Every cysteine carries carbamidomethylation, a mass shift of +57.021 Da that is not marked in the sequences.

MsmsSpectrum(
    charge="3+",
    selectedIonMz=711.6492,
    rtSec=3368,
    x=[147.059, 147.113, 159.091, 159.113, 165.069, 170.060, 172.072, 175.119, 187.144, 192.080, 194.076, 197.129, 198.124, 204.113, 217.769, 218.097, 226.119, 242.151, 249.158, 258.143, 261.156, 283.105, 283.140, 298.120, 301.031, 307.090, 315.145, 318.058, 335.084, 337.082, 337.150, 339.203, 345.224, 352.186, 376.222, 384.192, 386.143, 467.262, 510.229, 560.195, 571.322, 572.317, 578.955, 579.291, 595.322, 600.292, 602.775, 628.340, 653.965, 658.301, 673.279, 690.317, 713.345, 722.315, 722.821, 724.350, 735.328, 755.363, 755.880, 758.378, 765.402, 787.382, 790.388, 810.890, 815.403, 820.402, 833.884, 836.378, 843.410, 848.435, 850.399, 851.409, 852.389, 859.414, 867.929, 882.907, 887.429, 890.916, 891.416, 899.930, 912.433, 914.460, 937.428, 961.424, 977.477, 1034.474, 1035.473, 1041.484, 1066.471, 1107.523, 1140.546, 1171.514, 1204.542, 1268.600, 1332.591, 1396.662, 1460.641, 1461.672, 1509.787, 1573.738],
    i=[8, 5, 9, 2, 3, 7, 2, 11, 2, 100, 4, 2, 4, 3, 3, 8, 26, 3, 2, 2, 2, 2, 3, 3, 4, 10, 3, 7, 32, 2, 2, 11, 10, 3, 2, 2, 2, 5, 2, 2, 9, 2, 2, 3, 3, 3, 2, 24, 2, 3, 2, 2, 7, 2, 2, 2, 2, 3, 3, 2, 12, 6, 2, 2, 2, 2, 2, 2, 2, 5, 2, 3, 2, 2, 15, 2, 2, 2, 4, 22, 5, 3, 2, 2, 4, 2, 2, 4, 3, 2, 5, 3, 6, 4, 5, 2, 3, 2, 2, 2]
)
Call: (carb)-MCPQLQQYEM(ox)HGPEGLR
Match confidence: probable
Precursor mass error: +0.9 ppm
Explained intensity: 46%
Peaks accounted for:
m/z 335.084: b2
m/z 628.340: y6
m/z 899.930: y15++
m/z 867.929: y15-CH4SO++
m/z 765.402: y7
m/z 339.203: internal PQL
m/z 175.119: y1
m/z 307.090: a2
m/z 345.224: y3
m/z 571.322: y5
m/z 147.059: a1
m/z 1204.542: y10
m/z 787.382: y13++
m/z 848.435: y8-CH4SO
m/z 467.262: internal PQLQ
m/z 1332.591: y11
m/z 1140.546: y10-CH4SO
m/z 912.433: y8
m/z 1041.484: y9
m/z 1268.600: y11-CH4SO
m/z 891.416: y15-NH3++
m/z 977.477: y9-CH4SO
m/z 1460.641: y12
m/z 595.322: internal PQLQQ
m/z 851.409: y14++
m/z 600.292: y15+++
m/z 658.301: y11-NH3++
m/z 1573.738: y13
m/z 890.916: y15-H2O++
m/z 1396.662: y12-CH4SO
m/z 722.821: y12-NH3++ isotope
m/z 673.279: b5
m/z 722.315: y12-NH3++
m/z 602.775: y10++
m/z 690.317: precursor-CH4SO+++
m/z 758.378: internal PQLQQY
m/z 560.195: b4

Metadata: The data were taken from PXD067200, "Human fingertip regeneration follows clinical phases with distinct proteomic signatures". The sample material stems from Homo sapiens. Human fingertip amputations were treated with a silicone finger cap with a reservoir from which wound fluid was collected at regular intervals during regeneration. Wound fluid proteomes were profiled by gel-based LC-MS/MS to characterize four clinically defined regeneration phases (coagulation, hypergranulation, proliferation, epithelialization). Each wound fluid sample was separated on a gel and cut into several regions that were measured separately. Experimental condition: material: wound fluid; clinical group: fingertip amputation wound; treatment: silicone finger cap. The protein sample was treated with trypsin for digestion. Measurements were performed with Q Exactive HF as the instrument.